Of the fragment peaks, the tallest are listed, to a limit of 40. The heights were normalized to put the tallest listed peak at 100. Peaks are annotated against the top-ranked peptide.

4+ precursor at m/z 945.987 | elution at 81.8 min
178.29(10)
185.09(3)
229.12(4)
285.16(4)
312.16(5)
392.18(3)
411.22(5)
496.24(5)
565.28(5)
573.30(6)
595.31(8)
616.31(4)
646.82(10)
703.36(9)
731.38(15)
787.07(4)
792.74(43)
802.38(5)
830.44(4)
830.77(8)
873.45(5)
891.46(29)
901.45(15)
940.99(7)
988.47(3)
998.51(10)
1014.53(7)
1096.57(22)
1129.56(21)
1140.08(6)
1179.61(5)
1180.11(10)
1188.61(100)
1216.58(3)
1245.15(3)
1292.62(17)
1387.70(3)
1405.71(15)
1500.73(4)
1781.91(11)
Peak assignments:
1188.61	y23 2+
792.74	y23 3+
891.46	y17 2+
1096.57	y21 2+
1129.56	b11
1292.62	b12
731.38	y21 3+
1405.71	b13
901.45	b9
1781.91	y17
1180.11	y23-NH3 2+
998.51	y19 2+
830.77	y24 3+ M+1
595.31	internal PSPVDV
940.99	y18 2+
1014.53	b10
573.30	y5
1140.08	y22 2+
802.38	b8
312.16	internal PVD
1179.61	y23-H2O 2+
873.45	y8
496.24	internal PSPVD
411.22	internal PVDV
229.12	internal LD
285.16	b3
830.44	y24 3+
1500.73	y14
616.31	b6
392.18	internal IDY
988.47	y9
1245.15	y24 2+
1216.58	y11
1387.70	b13-H2O
185.09	internal PS
Peptide matches:
  GVQAM[Oxidation]LDAVIDYLPSPVDVPAINGILDDGKDTPAER - 99%
Mods: oxidation on M5
Elemental formula: C165H266N42O57S
Share of listed intensity explained: 92%
Bonds covered: 18 of 35
Observed mass: 3779.919 Da
Stretches of unproven order: G1-Q3, A4-L6, D7-A8, P16-V17, P20-I22, N23-I25, L26-D27, G29-D31, T32-R36

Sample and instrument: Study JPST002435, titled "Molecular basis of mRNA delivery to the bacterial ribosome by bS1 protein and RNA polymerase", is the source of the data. This one is from Escherichia coli. Whole-cell cross-linking of E. coli, RpoB pull-down, digestion, peptide size-exclusion chromatography fractionation; LC-MS/MS on Orbitrap Fusion Lumos. Experimental condition: fraction: peptide SEC fraction 5. The protease here was trypsin. The spectra come from Orbitrap Fusion Lumos, and fragmentation was by HCD.